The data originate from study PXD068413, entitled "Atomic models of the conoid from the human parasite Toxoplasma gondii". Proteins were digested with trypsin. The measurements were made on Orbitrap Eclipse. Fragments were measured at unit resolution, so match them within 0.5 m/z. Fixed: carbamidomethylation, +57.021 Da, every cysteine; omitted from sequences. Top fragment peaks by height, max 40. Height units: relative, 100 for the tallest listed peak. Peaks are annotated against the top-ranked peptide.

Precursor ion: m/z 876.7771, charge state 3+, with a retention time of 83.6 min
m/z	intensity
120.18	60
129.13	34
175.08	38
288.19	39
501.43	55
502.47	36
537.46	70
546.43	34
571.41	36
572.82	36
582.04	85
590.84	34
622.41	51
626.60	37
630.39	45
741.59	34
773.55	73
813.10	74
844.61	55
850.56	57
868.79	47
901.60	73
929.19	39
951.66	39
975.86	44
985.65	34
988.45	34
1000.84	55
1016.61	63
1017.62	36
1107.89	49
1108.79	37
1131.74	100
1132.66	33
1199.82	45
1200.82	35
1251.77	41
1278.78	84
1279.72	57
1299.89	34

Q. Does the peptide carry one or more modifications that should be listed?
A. None.

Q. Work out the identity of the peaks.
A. {"175.08": "y1 +R", "288.19": "y2 +L", "571.41": "y5 +IAV", "773.55": "y7 +SD", "844.61": "y8 +A", "901.60": "y9 +G", "1016.61": "y10 +D", "1131.74": "y11 +D", "1278.78": "y12 +F", "951.66": "y19 2+", "501.43": "b6", "630.39": "b7 +E", "590.84": "b13 2+", "1251.77": "b14 +A", "626.60": "b14 2+", "582.04": "b13-H2O 2+", "120.18": "immonium F", "1017.62": "y10 M+1", "1132.66": "y11 M+1", "1279.72": "y12 M+1"}

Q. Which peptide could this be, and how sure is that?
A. LTAGASEPPPTSAAVFDDGASDIAVLR (0.99)

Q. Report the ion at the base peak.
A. Ion y11 is the peak at m/z 1131.74: the last 11 residues (DDGASDIAVLR), charge 1+.